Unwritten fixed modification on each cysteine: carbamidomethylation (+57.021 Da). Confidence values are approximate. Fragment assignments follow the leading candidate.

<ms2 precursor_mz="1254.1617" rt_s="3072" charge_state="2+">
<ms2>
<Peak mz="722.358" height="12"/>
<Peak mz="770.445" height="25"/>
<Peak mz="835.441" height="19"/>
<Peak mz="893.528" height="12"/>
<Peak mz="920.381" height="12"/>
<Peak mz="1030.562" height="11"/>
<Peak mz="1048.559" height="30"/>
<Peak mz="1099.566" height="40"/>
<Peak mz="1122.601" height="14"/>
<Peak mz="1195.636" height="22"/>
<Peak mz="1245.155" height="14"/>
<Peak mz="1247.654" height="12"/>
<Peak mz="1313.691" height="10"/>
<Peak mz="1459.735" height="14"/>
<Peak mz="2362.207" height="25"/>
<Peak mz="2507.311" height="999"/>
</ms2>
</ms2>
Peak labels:
m/z 770.445: y7
m/z 1030.562: b9-H2O
m/z 1048.559: b9
m/z 1099.566: y10
m/z 1195.636: b10
m/z 1245.155: precursor-H2O++
m/z 1459.735: y14
m/z 2507.311: precursor
Likeliest peptide: YTNLTQLTIFGGVSQNPQVDALK, probability 60%
Neutral mass: 2506.309 Da

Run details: Origin (species): Flavobacterium johnsoniae. Membranes pelleted by ultracentrifugation, inner membrane solubilized with N-lauroylsarcosine; FASP trypsin digestion; nanoElute2 60 min gradient, C18 25 cm column; timsTOF Pro PASEF; PEAKS label-free quantification. Protease: trypsin. Measurements were performed with timsTOF Pro as the instrument.